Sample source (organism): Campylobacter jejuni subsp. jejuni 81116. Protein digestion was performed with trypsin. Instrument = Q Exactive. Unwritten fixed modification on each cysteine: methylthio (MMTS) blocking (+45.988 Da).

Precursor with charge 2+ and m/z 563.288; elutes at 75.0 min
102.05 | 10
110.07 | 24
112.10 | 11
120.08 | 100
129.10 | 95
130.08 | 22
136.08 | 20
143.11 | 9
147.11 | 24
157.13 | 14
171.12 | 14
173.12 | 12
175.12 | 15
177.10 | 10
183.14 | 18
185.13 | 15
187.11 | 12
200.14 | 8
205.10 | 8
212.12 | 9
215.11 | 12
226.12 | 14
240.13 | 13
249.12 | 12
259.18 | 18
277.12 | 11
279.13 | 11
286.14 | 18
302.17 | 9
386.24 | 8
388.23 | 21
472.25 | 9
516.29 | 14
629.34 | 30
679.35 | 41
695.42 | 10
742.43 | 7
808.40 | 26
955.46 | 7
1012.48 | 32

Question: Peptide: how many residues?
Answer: It has 10 residues.

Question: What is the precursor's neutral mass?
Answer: 1124.561 Da, calculated as (m/z − 1.00728) × 2.

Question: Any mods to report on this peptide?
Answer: No, nothing to report.

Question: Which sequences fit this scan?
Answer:
1. LGFEYQGVGR, 0.99

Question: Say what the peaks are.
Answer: imm. F 120.08; imm. Y 136.08; y1 175.12; y2-NH3 215.11; y4 388.23; y5 516.29; y6 679.35; y7 808.40; y8 955.46; y9 1012.48

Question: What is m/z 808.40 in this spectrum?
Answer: The ion y7 accounts for m/z 808.40: the last 7 residues (EYQGVGR), charge 1+.

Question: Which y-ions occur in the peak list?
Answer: y1, y4, y5, y6, y7, y8 and y9.